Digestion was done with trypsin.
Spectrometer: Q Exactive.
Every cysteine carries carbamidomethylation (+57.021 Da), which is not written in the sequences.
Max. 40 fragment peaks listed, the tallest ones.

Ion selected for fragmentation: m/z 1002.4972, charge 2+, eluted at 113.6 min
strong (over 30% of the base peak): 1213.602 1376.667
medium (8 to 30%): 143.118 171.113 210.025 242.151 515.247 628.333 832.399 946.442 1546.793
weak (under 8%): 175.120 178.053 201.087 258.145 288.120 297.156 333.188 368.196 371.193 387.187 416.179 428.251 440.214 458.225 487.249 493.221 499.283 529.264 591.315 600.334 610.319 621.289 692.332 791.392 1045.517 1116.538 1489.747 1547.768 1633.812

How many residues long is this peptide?
The peptide has 19 residues.

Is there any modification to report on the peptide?
No modifications to list.

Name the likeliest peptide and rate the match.
- AVAESGIYPAVNPLECASR | 0.99

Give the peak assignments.
143.12: a2 | 171.11: b2 | 175.12: y1 | 201.09: AE internal | 242.15: b3 | 258.15: SGI internal | 288.12: AES internal | 333.19: y3 | 371.19: b4 | 387.19: VAES internal | 440.21: b5-H2O | 458.23: b5 | 487.25: a6 | 493.22: y4 | 515.25: b6 | 600.33: a7 | 610.32: b7-H2O | 628.33: b7 | 791.39: b8 | 832.40: y7 | 946.44: y8 | 1045.52: y9 | 1116.54: y10 | 1213.60: y11 | 1376.67: y12 | 1489.75: y13 | 1633.81: y15

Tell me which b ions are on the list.
b2, b3, b4, b5, b6, b7 and b8.

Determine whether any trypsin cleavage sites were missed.
Missed sites: 0.